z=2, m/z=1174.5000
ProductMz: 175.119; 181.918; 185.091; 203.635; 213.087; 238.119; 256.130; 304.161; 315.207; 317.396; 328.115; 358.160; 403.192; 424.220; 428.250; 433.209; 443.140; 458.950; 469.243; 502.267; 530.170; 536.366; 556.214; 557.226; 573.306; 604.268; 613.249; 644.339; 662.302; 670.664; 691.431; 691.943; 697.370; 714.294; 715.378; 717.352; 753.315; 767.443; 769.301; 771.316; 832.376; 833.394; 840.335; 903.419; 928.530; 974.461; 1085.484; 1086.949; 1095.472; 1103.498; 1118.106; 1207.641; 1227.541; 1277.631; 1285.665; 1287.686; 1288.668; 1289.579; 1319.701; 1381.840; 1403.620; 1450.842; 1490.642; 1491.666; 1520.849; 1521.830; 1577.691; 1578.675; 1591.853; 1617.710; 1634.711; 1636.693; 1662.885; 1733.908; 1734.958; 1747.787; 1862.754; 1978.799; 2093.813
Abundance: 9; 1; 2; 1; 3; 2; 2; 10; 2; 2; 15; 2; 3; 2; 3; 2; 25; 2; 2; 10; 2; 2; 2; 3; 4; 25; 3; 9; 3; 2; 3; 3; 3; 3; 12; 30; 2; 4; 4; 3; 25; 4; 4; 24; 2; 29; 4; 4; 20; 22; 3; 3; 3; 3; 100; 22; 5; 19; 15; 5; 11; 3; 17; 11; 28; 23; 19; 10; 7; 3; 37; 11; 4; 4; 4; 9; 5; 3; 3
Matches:
1) ASPDDDLGSSNWEAADLGNEER, probability 99%
Formula: C95H142N28O42; Theoretical neutral mass: 2346.9836 Da; Mass error: +0.8 ppm; Order not shown by the fragments: A1-S2, G18-N19
Interpreted peaks:
175.119 → y1
304.161 → y2
433.209 → y3
604.268 → y5
717.352 → y6
832.376 → y7
903.419 → y8
974.461 → y9
1103.498 → y10
1289.579 → y11
1403.620 → y12
1490.642 → y13
1577.691 → y14
1634.711 → y15
1747.787 → y16
1095.472 → y20^2
256.130 → b3
714.294 → b7
771.316 → b8
1085.484 → y10-H2O
1086.949 → y20-NH3^2
238.119 → b3-H2O
753.315 → b8-H2O
840.335 → b9-H2O
185.091 → SP internal
213.087 → PD internal
328.115 → PDD internal
443.140 → PDDD internal
613.249 → PDDDLG internal

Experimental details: Sample from Homo sapiens. Cells lysed in 8 M urea, 50 mM NH4HCO3 and 5 mM IAA; sequential Lys-C/trypsin in-solution digestion; C18 Sep-Pak cleanup; 24 fractions; LC-MS/MS on Q Exactive; Mascot search against Swiss-Prot. Conditions of this sample: run type: fraction series; strain: Hep3B; material: cells; health: hepatocellular carcinoma; method: Q Exactive, data-dependent LC-MS/MS; fraction: fraction 17. How were the ions fragmented? By HCD.